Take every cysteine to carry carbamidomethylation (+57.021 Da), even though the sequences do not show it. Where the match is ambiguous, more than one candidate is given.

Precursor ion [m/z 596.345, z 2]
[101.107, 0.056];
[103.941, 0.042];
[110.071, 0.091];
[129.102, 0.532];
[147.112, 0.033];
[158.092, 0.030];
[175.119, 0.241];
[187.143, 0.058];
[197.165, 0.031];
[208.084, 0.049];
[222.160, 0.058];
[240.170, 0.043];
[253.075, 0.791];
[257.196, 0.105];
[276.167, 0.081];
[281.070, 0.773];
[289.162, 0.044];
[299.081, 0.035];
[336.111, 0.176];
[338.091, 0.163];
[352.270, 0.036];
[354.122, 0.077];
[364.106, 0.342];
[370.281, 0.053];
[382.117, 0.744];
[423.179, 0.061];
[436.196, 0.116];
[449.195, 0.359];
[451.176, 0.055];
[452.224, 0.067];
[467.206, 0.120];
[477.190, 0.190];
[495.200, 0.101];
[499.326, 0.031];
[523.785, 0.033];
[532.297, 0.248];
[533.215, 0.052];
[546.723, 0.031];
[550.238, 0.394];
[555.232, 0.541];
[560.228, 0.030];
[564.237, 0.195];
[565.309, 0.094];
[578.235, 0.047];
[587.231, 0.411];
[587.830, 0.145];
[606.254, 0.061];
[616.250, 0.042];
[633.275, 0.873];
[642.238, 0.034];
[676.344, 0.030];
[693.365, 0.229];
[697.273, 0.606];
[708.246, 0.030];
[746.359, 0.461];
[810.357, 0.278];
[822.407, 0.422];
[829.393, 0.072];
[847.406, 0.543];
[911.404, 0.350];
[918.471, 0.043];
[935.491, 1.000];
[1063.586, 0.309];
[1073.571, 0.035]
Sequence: KKLEQLYNR
Est. probability: 99%
Explained intensity: 24%
Bonds covered: 8 of 8
Neutral mass: 1190.675 Da
Peak annotations:
101.11 a1
158.09 y1-NH3
175.12 y1
240.17 b2-NH3
257.20 b2
289.16 y2
352.27 b3-H2O
370.28 b3
452.22 y3
499.33 b4
523.79 y8-NH3²⁺
532.30 y8²⁺
565.31 y4
587.83 precursor-NH3²⁺
676.34 y5-NH3
693.37 y5
822.41 y6
918.47 y7-NH3
935.49 y7
1063.59 y8

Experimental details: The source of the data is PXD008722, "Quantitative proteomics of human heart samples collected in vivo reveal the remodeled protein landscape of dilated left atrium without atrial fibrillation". The sample derives from Homo sapiens. The sample: material: right atrium biopsy; clinical group: mitral valve regurgitation; fraction: 12. Peptides were produced with trypsin as the protease. Tandem mass spectra were obtained on Q Exactive by means of HCD fragmentation.